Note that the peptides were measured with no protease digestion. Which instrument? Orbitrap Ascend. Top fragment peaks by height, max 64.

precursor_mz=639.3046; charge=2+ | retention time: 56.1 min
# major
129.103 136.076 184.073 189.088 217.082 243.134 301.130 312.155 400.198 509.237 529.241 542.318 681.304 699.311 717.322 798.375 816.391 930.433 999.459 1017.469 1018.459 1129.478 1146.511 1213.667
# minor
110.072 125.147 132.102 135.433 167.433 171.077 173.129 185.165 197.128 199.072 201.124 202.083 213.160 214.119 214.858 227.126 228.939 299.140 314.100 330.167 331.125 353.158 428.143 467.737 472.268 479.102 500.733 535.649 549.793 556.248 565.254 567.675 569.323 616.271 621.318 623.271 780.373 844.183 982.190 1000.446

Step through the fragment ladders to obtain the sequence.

At charge 2+, a precursor m/z of 639.3046 gives a neutral mass of 1276.595 Da.

b series (read from the N-terminus; start 1.007, a proton):
b2 301.130: +300.123 = a gap that fits H + Y, or N + W (order open)
b3 400.198: +99.068 = V
b4 529.241: +129.043 = E
b5 616.271: +87.030 = S
b6 717.322: +101.051 = T
b7 816.391: +99.069 = V
b8 930.433: +114.042 = N
b9 1017.469: +87.036 = S
b10 1146.511: +129.042 = E
Gap between the last b ion and the whole peptide (MH+, less water): 113.08 = L/I

That gives [300.123]VESTVNSEL; these steps do not settle the rest. I and L are not distinguished.

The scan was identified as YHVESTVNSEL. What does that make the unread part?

- YH: calculated 300.122, observed 300.123
Its calculated mass is 1276.594 Da, and the precursor gives 1276.595.

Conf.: very strong
Ion assignments:
imm(H) 110.072
y1 132.102
imm(Y) 136.076
internal-ST-H2O 171.077
internal-TV-CO 173.129
internal-NS-H2O 184.073
internal-ST 189.088
internal-ES-H2O 199.072
internal-TV 201.124
internal-NS 202.083
internal-VN 214.119
internal-ES 217.082
y2-H2O 243.134
b2 301.130
y3-H2O 330.167
internal-NSE 331.125
b3 400.198
b9++ 509.237
b4 529.241
b5 616.271
b6-H2O 699.311
b6 717.322
b7-H2O 798.375
b7 816.391
b8 930.433
b9-H2O 999.459
b9-NH3 1000.446
b9 1017.469
b10-NH3 1129.478
b10 1146.511